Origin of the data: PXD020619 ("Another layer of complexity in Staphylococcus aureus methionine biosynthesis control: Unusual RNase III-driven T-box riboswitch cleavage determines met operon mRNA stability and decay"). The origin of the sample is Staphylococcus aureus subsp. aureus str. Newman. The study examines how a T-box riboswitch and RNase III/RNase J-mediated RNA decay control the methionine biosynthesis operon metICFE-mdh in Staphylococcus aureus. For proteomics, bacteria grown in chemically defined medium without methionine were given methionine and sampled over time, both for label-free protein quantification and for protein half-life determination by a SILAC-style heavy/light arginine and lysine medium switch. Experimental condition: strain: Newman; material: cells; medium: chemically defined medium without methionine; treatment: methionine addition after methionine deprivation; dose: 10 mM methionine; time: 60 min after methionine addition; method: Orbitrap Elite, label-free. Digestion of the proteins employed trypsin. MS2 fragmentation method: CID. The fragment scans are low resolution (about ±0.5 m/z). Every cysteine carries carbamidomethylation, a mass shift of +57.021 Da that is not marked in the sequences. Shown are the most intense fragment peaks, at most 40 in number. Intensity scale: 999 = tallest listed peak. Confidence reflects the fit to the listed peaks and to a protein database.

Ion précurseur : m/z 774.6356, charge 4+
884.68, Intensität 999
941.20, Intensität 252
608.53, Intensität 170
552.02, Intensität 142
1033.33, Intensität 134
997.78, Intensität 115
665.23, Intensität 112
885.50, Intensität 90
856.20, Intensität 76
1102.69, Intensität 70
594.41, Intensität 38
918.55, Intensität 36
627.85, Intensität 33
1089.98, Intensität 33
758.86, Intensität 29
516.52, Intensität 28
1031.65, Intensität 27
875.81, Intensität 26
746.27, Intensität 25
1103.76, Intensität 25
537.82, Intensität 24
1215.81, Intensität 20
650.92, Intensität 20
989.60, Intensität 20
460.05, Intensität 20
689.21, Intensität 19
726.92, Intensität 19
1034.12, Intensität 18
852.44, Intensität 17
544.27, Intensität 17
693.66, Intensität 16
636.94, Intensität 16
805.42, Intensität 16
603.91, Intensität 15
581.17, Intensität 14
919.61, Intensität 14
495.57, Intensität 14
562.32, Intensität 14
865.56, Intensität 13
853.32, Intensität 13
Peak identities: y14++ 856.20 | y15++ 884.68 | y16++ 941.20 | y16+++ 627.85 | y17++ 997.78 | y18++ 1033.33 | b7 918.55 | b8 1031.65 | b9 1102.69 | b9++ 552.02 | b10 1215.81 | b10++ 608.53 | b11++ 665.23 | b7 M+1 919.61 | b9 M+1 1103.76
Assignment: YRELQDIIAILGM[Oxidation]DELSDEDKQTVER
Probability correct: 90%
Lower-ranked matches: none close
Mass error: +0.1 ppm
Bonds covered: 6 of 25
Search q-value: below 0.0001
Protein: ATP synthase subunit beta (atpD, A6QIU7)
Taxon: Staphylococcus aureus
Neutral mass: 3094.513 Da
Order not fixed by the main ion series: Y1-I7, M13-R26